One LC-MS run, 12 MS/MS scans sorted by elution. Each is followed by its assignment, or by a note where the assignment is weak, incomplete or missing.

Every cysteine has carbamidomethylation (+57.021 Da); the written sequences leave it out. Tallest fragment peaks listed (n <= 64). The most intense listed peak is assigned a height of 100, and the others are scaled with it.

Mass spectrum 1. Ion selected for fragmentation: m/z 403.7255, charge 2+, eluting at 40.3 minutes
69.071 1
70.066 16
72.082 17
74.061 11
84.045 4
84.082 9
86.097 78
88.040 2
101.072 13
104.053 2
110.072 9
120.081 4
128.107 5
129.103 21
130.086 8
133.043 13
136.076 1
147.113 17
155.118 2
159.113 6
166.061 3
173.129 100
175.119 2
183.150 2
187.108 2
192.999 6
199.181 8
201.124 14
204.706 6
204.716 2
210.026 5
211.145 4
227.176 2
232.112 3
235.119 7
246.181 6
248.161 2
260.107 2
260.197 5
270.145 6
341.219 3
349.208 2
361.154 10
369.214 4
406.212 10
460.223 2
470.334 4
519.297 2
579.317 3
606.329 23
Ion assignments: 147.113: y1, 246.181: y2, 406.212: y3, 519.297: y4, 606.329: y5, 201.124: b2, 129.103: y1-H2O, 130.086: y1-NH3, 270.145: b3-H2O, 74.061: a1, 173.129: a2, 159.113: int. VS-CO, 187.108: int. VS, 232.112: int. CV-CO, 260.107: int. CV, 361.154: int. SLC, 460.223: int. VSLC, 72.082: immonium V, 84.082: immonium K-NH3, 86.097: immonium L/I, 133.043: immonium C(cam)
Peptide matches:
  TVSLCVK | high, 90%
Bonds covered: 5 of 6
Observed mass: 805.436 Da

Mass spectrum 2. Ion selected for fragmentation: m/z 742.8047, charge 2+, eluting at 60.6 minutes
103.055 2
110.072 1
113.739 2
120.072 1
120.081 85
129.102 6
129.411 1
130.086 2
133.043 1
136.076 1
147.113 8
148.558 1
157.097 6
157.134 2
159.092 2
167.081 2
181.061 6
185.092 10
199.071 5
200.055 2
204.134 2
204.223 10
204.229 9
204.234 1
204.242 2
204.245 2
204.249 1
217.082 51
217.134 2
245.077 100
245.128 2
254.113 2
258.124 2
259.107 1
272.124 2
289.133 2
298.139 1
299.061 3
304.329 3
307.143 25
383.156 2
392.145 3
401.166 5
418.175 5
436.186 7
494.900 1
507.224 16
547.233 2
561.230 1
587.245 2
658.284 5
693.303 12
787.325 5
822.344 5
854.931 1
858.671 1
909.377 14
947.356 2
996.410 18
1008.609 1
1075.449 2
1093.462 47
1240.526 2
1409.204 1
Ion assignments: -
Peptide matches: unknown
Observed mass: 1483.595 Da

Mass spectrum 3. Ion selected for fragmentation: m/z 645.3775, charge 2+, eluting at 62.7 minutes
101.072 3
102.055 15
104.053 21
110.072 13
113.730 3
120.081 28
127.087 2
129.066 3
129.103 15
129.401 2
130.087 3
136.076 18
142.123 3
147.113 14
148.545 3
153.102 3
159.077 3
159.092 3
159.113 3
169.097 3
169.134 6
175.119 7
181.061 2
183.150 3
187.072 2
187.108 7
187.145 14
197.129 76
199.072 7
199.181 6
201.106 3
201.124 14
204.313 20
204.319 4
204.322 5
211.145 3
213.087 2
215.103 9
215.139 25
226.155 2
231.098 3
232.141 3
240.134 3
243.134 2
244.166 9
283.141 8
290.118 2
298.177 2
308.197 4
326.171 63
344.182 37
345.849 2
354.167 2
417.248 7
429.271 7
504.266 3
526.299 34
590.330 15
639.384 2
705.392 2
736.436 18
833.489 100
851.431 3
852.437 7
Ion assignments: 147.113: y1, 244.166: y2, 526.299: y5, 639.384: y6, 736.436: y7, 833.489: y8, 417.248: y8++, 215.139: b2, 344.182: b3, 129.103: y1-H2O, 130.087: y1-NH3, 226.155: y2-H2O, 197.129: b2-H2O, 326.171: b3-H2O, 187.145: a2, 183.150: int. IP-CO, 211.145: int. IP, 213.087: int. TE-H2O, 231.098: int. TE, 243.134: int. EI, 283.141: int. PGQ, 308.197: int. IPP, 590.330: int. PPLPGQ, 101.072: immonium Q, 102.055: immonium E
Peptide matches:
  LTEIPPLPGQPK | very high, 99%
Bonds covered: 8 of 11
Observed mass: 1288.740 Da

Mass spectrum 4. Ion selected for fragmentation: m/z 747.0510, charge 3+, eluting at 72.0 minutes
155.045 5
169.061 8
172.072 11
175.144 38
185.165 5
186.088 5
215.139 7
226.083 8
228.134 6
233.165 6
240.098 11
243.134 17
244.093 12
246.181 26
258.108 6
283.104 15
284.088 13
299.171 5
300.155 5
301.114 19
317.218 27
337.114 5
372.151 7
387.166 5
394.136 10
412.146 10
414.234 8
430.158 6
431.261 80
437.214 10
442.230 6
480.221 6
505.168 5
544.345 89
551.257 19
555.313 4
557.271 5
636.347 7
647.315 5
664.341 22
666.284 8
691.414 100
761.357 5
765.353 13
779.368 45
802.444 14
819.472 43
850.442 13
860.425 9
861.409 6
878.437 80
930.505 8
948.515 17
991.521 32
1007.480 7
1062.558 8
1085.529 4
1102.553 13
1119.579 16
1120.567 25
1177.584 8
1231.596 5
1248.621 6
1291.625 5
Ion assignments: 480.221: y4, 1062.558: y11, 1248.621: y13, 664.341: b6, 779.368: b7, 991.521: b9, 1177.584: b11, 860.425: y9-NH3, 1231.596: y13-NH3, 647.315: b6-NH3, 761.357: b7-H2O, 636.347: a6
Peptide matches:
  SLSKM[+15.9949]TDLVGEKGGAGVISMDK | very low, 15%
  SLSKM[+15.9949]TDVLGEKGGAGVISMDK | very low, 10%
Two adjacent residues could be the other way round.
Observed mass: 2238.131 Da

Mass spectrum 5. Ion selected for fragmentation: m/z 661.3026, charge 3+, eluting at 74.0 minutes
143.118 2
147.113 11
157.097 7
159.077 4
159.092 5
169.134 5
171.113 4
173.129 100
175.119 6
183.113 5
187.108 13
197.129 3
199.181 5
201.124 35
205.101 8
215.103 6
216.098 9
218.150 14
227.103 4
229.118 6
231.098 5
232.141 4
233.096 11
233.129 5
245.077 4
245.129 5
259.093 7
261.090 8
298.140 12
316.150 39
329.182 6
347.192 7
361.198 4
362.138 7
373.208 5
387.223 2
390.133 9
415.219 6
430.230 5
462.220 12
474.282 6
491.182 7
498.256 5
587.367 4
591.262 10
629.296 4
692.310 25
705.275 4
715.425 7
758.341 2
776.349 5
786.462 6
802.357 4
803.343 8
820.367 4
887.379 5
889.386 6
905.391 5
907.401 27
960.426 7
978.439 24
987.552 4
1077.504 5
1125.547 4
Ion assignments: -
Peptide matches: no peptide assigned
Observed mass: 1980.886 Da

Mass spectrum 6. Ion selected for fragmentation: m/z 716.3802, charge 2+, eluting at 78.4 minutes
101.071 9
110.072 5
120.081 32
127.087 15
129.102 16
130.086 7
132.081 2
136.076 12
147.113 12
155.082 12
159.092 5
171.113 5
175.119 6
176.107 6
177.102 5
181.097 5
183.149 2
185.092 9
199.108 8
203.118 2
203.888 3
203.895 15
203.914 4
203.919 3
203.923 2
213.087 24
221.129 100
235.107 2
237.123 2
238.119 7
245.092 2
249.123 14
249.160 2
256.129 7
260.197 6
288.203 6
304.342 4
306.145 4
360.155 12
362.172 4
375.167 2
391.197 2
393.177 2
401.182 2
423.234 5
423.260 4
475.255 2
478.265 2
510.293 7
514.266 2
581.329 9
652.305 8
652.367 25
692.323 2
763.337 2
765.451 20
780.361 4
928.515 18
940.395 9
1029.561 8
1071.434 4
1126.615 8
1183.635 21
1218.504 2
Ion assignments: -
Peptide matches: no peptide assigned
Observed mass: 1430.746 Da

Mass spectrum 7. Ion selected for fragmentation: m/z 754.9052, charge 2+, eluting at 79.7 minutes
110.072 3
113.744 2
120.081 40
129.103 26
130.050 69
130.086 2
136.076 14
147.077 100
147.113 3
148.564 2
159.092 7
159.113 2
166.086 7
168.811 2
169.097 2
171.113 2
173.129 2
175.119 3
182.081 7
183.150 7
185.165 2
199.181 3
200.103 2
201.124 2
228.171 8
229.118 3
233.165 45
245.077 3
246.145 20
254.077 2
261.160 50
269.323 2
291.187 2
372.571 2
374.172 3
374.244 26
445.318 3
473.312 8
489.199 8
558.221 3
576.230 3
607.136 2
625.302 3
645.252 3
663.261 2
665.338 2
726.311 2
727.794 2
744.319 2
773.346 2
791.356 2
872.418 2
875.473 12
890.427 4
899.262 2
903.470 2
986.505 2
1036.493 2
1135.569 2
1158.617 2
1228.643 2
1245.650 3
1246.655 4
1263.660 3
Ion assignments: 147.077: y1, 246.145: y2, 1036.493: y9, 1135.569: y10, 261.160: b2, 374.244: b3, 473.312: b4, 1263.660: b11, 130.050: y1-NH3, 229.118: y2-NH3, 1158.617: b10-H2O, 1245.650: b11-H2O, 233.165: a2, 445.318: a4, 228.171: int. VK, 245.077: int. ED, 374.172: int. PFE, 489.199: int. PFED, 576.230: int. PFEDS, 663.261: int. PFEDSS, 120.081: immonium F, 1246.655: b11-H2O iso1
Peptide matches:
  LFLVKPFEDSSVQ | low, 50%
Observed mass: 1507.796 Da

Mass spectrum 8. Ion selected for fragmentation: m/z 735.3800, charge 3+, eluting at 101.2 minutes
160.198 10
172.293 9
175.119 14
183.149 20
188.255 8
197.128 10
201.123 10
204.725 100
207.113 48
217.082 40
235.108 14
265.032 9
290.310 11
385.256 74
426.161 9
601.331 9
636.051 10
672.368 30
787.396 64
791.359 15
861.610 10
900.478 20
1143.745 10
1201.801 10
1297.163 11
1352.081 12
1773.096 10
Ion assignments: -
Peptide matches: not identified
Observed mass: 2203.118 Da

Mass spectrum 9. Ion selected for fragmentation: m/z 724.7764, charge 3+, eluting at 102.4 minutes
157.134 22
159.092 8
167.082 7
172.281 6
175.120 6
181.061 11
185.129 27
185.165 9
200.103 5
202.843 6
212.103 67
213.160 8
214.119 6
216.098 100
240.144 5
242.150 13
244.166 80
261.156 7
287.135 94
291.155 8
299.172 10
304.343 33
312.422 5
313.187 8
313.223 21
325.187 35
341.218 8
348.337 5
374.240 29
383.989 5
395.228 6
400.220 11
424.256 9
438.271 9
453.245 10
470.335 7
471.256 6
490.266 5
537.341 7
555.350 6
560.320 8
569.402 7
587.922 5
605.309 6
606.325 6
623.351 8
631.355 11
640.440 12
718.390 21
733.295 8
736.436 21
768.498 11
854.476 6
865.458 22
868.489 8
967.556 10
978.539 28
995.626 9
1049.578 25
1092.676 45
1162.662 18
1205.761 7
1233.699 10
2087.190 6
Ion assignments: -
Peptide matches: no reliable match
Observed mass: 2171.307 Da

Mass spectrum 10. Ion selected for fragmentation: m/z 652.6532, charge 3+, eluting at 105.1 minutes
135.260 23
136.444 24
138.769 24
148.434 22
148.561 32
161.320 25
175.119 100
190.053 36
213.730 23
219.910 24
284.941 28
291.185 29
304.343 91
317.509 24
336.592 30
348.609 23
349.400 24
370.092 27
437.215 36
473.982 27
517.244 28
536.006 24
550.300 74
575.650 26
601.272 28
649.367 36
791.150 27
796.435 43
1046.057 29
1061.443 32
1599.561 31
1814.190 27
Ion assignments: 175.119: y1, 437.215: y3, 550.300: y4, 649.367: y5, 796.435: y6, 190.053: b1, 1061.443: b8
Peptide matches:
  [+42.0106]-M[+15.9949]NKEELEEVFVLFDR | very high, 99%
Bonds covered: 7 of 14
Observed mass: 1954.938 Da

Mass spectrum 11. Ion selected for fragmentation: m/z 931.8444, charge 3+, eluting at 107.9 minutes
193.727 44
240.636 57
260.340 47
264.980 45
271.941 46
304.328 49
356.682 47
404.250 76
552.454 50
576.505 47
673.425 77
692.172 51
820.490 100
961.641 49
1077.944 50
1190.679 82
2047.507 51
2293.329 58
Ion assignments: 404.250: y4, 673.425: y7, 820.490: y8, 1190.679: y11
Peptide matches:
  ITVSNLHPAVTQQDVQELFGVIGSLK | low, 60%
Observed mass: 2792.511 Da

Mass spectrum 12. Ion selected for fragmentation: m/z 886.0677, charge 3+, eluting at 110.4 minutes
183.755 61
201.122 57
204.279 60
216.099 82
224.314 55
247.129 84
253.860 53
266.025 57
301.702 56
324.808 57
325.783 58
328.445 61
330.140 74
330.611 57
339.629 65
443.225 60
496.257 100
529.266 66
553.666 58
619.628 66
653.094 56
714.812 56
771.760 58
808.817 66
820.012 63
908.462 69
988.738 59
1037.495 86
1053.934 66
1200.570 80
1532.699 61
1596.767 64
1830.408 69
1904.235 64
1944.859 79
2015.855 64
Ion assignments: 496.257: y3, 908.462: y7, 1037.495: y8, 1200.570: y9, 216.099: b2, 330.140: b3, 443.225: b4
Peptide matches:
  TNNIMLTMGSDFMYENANLWYK | high, 90%
Bonds covered: 7 of 21
Observed mass: 2655.181 Da

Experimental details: The protein sample was treated with trypsin for digestion. Analysis was carried out on Q Exactive.